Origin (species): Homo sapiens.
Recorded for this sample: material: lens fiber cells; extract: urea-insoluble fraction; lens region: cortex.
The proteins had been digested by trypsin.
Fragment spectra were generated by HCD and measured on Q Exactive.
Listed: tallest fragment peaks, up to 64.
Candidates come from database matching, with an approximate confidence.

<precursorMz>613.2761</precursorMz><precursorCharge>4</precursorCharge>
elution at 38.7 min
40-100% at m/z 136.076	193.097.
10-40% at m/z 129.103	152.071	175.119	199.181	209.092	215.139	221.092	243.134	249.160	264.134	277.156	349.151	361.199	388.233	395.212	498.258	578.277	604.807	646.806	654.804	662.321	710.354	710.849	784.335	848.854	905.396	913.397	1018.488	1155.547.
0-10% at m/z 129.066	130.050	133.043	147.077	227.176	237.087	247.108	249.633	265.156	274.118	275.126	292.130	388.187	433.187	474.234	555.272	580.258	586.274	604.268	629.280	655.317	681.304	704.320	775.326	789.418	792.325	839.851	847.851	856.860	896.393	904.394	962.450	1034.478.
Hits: unidentified
Neutral mass: 2449.075 Da